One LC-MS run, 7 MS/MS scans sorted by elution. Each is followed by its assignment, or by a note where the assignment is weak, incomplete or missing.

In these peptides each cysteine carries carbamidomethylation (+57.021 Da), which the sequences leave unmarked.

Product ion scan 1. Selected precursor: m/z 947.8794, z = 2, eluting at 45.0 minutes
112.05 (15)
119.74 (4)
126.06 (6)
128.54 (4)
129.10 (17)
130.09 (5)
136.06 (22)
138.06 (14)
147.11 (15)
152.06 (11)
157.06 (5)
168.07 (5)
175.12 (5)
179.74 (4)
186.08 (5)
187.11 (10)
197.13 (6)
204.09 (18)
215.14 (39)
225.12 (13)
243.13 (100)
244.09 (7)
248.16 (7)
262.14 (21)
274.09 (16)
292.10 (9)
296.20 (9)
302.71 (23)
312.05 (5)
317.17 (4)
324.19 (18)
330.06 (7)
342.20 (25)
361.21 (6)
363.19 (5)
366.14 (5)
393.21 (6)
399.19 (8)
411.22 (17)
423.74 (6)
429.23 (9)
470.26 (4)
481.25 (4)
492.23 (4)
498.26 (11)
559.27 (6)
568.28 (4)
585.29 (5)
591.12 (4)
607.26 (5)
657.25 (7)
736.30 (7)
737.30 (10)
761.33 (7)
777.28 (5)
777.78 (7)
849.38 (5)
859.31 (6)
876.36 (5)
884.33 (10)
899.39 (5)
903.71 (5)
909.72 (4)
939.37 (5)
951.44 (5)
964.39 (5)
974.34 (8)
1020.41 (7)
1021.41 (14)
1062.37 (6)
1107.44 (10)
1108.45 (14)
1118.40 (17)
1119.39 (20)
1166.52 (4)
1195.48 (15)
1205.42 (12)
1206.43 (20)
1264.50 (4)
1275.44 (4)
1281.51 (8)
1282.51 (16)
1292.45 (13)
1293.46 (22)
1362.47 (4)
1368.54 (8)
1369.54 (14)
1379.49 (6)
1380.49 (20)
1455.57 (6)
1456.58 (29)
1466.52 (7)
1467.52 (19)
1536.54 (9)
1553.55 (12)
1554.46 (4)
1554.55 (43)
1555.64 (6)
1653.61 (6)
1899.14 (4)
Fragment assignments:
y1	147.11
y2	262.14
y3	361.21
y5	657.25
y7	859.31
y8	974.34
y10	1118.40
y11	1205.42
y12	1292.45
y13	1379.49
y14	1466.52
y15	1553.55
y15^2+	777.28
b2	243.13
b3	342.20
b4	429.23
y1-H2O	129.10
y1-NH3	130.09
y5-H3PO4	559.27
y7-H3PO4	761.33
y8-H3PO4	876.36
y10-H3PO4	1020.41
y11-H3PO4	1107.44
y13-H3PO4	1281.51
y13-NH3	1362.47
y14-H3PO4	1368.54
y15-H3PO4	1455.57
b2-H2O	225.12
b3-H2O	324.19
b4-H2O	411.22
b5-H2O	498.26
b6-H2O	585.29
a2	215.14
p-NH3^2+	939.37
internal-VS	187.11
y15^2+ isotope	777.78
y11-H3PO4 isotope	1108.45
y10 isotope	1119.39
Ranking:
1. ELVSSSSSGSDSDS[Phospho]EVDK, probability 0.98

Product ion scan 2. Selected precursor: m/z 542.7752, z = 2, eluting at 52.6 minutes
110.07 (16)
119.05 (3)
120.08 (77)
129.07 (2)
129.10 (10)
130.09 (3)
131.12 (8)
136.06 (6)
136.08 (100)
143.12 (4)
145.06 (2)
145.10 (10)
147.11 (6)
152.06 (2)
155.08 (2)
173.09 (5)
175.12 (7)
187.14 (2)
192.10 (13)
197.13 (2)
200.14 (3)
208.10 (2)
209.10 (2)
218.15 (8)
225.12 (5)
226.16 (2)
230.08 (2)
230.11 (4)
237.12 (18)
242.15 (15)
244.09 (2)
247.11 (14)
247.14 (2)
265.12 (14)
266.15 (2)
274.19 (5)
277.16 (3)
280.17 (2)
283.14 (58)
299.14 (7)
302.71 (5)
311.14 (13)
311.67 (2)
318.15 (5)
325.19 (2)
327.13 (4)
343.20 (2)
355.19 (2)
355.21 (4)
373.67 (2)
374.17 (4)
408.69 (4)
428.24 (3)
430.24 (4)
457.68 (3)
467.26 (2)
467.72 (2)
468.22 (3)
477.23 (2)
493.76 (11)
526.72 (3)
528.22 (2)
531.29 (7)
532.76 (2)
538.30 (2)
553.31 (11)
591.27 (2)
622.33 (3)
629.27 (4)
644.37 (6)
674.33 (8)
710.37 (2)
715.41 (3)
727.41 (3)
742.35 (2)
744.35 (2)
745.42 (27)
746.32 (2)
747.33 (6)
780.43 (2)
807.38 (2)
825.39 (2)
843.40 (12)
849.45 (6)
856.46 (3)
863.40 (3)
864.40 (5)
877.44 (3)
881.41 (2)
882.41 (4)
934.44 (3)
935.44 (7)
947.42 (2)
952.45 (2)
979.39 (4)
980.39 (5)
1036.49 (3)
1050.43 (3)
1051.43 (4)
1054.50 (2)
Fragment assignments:
y1	175.12
y2	274.19
y4	528.22
y5	629.27
y6	742.35
y7	843.40
b2	242.15
b3	343.20
y4-H3PO4	430.24
y5-H3PO4	531.29
y5-H3PO4^2+	266.15
y6-H3PO4	644.37
y7-H3PO4	745.42
y7-H2O	825.39
y8-H2O^2+	477.23
b2-NH3	225.12
b3-H2O	325.19
Ranking:
1. IQTLTS[Phospho]SVR, probability 0.95

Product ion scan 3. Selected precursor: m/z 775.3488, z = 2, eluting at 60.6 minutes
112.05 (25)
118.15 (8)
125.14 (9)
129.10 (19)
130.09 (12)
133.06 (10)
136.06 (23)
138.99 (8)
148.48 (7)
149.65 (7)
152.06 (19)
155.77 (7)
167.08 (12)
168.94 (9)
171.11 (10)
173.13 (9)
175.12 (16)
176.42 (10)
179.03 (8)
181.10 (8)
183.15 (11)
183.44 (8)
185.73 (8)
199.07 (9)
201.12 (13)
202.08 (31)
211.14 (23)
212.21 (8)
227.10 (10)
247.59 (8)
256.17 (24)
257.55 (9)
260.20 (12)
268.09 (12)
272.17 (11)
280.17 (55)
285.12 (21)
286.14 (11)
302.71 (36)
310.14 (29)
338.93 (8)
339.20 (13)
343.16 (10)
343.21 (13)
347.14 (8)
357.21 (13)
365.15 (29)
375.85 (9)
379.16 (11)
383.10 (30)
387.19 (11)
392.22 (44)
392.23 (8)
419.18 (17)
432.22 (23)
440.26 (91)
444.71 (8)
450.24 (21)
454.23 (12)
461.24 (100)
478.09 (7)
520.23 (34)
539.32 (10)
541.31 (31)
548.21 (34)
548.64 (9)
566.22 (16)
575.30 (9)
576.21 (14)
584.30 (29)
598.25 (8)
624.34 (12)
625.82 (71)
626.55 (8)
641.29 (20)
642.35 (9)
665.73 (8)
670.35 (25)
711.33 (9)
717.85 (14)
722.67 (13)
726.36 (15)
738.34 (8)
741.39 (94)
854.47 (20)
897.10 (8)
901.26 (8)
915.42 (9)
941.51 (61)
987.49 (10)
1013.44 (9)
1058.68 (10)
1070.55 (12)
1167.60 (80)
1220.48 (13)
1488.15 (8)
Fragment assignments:
y1	175.12
y3	343.21
y4	440.26
y5	541.31
y6	670.35
y7	741.39
y8	854.47
y9	941.51
y10	1070.55
y11	1167.60
y11^2+	584.30
b2	202.08
b3	383.10
y11-H2O^2+	575.30
y12-H3PO4^2+	625.82
b3-H3PO4	285.12
b6-H3PO4	598.25
b7-H3PO4	711.33
p-H3PO4^2+	726.36
Ranking:
1. SNT[Phospho]PESIAETPPAR, probability 0.98

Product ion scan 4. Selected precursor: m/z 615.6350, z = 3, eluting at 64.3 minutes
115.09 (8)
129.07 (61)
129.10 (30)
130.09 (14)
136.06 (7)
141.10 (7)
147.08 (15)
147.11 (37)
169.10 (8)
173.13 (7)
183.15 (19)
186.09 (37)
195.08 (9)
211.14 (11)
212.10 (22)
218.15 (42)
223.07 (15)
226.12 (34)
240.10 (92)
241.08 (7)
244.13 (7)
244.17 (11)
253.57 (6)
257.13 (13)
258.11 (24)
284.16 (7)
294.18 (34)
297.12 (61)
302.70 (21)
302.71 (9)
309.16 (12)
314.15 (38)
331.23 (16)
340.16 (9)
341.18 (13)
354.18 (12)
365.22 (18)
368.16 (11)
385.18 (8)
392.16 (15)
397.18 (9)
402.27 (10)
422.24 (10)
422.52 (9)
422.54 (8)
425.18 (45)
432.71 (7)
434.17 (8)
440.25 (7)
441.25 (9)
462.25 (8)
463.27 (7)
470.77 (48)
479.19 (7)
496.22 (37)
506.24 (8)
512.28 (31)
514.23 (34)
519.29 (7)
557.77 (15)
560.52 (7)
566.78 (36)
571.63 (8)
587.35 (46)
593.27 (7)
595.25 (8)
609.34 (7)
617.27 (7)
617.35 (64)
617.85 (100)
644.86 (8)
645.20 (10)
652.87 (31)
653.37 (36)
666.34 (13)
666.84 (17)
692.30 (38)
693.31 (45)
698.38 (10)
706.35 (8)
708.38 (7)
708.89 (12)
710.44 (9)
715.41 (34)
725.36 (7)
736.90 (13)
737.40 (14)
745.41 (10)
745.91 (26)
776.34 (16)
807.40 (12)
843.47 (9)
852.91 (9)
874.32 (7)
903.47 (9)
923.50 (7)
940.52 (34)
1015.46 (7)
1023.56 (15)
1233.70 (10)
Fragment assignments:
y1	147.11
y2	218.15
y3	331.23
y4	402.27
y6	587.35
y6^2+	294.18
y7	715.41
y8	843.47
y8^2+	422.24
y9	940.52
y9^2+	470.77
y12^2+	666.34
b2	258.11
b5	514.23
y1-H2O	129.10
y1-NH3	130.09
y7-NH3	698.38
y9-NH3	923.50
y9-NH3^2+	462.25
y10-H3PO4	1023.56
y10-H3PO4^2+	512.28
y12-H3PO4	1233.70
y12-H3PO4^2+	617.35
y13-H3PO4^2+	652.87
y15-H3PO4^2+	745.41
b2-H2O	240.10
b2-NH3	241.08
b3-H2O	297.12
b4-H2O	425.18
b5-H2O	496.22
b6-H2O	593.27
b7-H2O	706.35
b8-H3PO4	807.40
internal-AP-CO	141.10
internal-AP	169.10
internal-PI-CO	183.15
internal-QG	186.09
internal-PI	211.14
internal-PQ	226.12
internal-QQ	257.13
internal-QGQ	314.15
internal-PQQ	354.18
internal-QGQA	385.18
internal-PIT[Phospho]	392.16
internal-PIT[Phospho]PQ	617.27
y13-H3PO4^2+ isotope	653.37
y12^2+ isotope	666.84
Ranking:
1. EQGQAPIT[Phospho]PQQGQALAK, probability 0.99

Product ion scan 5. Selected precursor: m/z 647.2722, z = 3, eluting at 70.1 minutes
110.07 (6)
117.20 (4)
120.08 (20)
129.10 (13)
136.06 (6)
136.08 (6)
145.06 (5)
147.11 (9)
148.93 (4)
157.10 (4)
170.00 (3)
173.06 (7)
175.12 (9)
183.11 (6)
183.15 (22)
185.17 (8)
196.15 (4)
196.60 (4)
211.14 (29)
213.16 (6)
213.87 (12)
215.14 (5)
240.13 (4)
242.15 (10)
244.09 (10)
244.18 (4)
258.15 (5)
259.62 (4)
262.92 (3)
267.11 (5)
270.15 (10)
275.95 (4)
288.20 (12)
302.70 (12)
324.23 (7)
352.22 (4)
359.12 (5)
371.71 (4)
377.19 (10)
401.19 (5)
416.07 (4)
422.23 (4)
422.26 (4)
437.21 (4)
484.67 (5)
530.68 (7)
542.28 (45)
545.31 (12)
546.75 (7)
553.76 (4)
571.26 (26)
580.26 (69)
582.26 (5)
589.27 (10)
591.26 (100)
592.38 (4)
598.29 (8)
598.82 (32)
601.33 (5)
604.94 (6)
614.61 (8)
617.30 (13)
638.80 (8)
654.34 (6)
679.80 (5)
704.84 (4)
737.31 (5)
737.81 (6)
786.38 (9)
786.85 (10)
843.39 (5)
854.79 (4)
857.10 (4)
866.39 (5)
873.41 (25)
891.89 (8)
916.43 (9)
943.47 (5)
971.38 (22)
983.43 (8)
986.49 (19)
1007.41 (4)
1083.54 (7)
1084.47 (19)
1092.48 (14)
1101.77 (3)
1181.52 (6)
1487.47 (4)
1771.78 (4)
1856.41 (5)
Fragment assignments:
y1	147.11
y7	866.39
y9	1092.48
y9^2+	546.75
y11^2+	679.80
y12^2+	737.31
y13^2+	786.85
y14^2+	843.39
y1-H2O	129.10
y2-NH3	258.15
b3-H3PO4	270.15
p-H3PO4^3+	614.61
imm. H	110.07
imm. F	120.08
y12^2+ isotope	737.81
Ranking:
1. S[Phospho]SLVDEHPEDAEFEQK, probability 0.45
2. SS[Phospho]LVDEHPEDAEFEQK, probability 0.45
Same sequence; the site is what is uncertain.

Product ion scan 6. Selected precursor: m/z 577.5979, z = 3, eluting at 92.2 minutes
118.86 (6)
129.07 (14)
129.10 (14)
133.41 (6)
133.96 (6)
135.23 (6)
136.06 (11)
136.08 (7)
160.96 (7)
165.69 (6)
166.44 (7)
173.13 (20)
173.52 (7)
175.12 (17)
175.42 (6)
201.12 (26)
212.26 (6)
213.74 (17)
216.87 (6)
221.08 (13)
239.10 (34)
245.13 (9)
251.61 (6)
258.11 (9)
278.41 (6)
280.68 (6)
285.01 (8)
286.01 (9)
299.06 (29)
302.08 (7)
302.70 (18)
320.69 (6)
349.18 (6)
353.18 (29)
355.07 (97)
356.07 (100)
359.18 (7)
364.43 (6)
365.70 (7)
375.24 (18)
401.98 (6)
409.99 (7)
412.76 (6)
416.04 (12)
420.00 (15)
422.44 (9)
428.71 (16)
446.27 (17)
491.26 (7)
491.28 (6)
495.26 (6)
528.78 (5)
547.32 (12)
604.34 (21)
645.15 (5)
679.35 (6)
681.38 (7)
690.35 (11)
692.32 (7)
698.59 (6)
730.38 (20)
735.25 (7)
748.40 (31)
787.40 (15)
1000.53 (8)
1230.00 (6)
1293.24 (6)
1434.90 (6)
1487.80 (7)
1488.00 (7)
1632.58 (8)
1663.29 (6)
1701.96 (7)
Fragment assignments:
y1	175.12
y3	375.24
y4	446.27
y5	547.32
y6	604.34
y8	748.40
b2	258.11
y8-H2O	730.38
y8-H2O^2+	365.70
b3-H2O	353.18
Ranking:
1. EQLMNSS[Phospho]LGSGTASLR, probability 0.40
2. EQLMNS[Phospho]SLGSGTASLR, probability 0.30
3. EQLMNSSLGS[Phospho]GTASLR, probability 0.15
Same sequence; the site is what is uncertain.

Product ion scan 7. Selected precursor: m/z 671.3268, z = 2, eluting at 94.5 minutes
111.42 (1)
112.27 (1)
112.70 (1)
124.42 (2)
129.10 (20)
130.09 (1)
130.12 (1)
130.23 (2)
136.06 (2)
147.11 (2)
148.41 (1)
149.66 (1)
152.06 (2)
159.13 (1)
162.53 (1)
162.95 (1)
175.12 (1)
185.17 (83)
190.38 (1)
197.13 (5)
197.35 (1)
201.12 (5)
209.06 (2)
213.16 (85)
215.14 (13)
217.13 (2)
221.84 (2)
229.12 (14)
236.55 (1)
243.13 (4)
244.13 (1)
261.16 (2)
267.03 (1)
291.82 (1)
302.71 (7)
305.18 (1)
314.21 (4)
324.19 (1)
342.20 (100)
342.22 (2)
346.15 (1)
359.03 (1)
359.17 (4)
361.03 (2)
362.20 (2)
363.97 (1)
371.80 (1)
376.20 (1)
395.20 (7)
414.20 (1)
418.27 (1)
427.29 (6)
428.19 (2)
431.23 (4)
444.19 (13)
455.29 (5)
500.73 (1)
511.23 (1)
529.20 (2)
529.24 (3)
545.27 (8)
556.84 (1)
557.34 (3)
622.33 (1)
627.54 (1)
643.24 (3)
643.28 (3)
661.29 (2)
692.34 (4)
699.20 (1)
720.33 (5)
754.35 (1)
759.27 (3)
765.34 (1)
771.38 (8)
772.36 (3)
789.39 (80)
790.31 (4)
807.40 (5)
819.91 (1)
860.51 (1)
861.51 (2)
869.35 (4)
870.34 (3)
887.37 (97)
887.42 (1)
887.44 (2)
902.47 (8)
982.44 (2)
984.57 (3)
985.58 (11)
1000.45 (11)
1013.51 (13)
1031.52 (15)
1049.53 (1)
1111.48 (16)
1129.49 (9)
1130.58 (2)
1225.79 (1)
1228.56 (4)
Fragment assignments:
y1	147.11
y2	261.16
y3	362.20
y4	529.20
y5	643.24
y6	790.31
y7	887.37
y7^2+	444.19
y8	1000.45
y8^2+	500.73
y9	1129.49
y10	1228.56
b2	213.16
b3	342.20
b4	455.29
y1-H2O	129.10
y1-NH3	130.09
y2-NH3	244.13
y4-H3PO4	431.23
y5-H3PO4	545.27
y6-H3PO4	692.34
y7-H3PO4	789.39
y7-H2O	869.35
y7-NH3	870.34
y7-H3PO4^2+	395.20
y8-H3PO4	902.47
y8-H2O	982.44
y9-H3PO4	1031.52
y9-H2O	1111.48
y10-H3PO4	1130.58
b3-H2O	324.19
a2	185.17
a3	314.21
a4	427.29
p-H3PO4^2+	622.33
internal-VE-CO	201.12
internal-EI-CO	215.14
internal-VE	229.12
internal-EI	243.13
internal-PFN	359.17
Ranking:
1. IVEIPFNS[Phospho]TNK, probability 0.95

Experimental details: The biological material was derived from Homo sapiens. Experimental condition: material: brain tissue, hippocampal formation; clinical group: Alzheimer's disease (Braak stage III-IV); extract: Fe(III)-IMAC phosphopeptide enrichment. Proteins were digested with trypsin. The instrument was Q Exactive HF, and the fragmentation method was HCD.